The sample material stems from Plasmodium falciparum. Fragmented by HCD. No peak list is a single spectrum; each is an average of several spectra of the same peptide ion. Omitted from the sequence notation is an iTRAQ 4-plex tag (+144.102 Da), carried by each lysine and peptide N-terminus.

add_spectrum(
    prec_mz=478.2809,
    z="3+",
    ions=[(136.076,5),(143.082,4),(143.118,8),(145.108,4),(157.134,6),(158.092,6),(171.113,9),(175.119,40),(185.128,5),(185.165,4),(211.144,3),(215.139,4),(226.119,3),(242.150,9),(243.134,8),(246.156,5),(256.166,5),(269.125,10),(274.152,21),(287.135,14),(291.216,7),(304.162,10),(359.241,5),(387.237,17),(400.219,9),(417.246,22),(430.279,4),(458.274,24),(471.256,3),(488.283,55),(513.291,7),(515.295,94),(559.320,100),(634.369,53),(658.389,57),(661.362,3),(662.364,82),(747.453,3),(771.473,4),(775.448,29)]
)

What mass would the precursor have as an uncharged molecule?
1431.821 Da; that is (m/z − 1.00728) times 3.

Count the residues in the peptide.
12 residues in total.

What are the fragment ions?
- y5, 559.320
- b4, 515.295
- b5, 662.364
- y6, 658.389
- y4, 488.283
- a5, 634.369
- y1, 175.119
- b6, 775.448
- b3, 458.274
- y3, 417.246
- b1, 274.152
- b2, 387.237
- y2-17, 287.135
- y2, 304.162
- internal VA, 171.113
- y3-17, 400.219
- internal LAG, 242.150
- internal VA-28, 143.118
- internal LE, 243.134
- y1-17, 158.092
- internal LA-28, 157.134
- internal LA, 185.128
- a1, 246.156
- a2, 359.241
- internal AAL, 256.166
- y7, 771.473
- internal LE-28, 215.139
- intact tag, 145.108
- a3, 430.279
- internal AA, 143.082
- y4-17, 471.256
- a6, 747.453

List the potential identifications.
ELAGFIVAALER
Certainty: firm
Other candidates: nothing close

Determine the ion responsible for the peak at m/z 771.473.
At m/z 771.473: y7, corresponding to the last 7 residues (IVAALER), charge 1+.

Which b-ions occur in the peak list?
b1, b2, b3, b4, b5 and b6.

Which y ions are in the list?
y1, y2, y3, y4, y5, y6 and y7.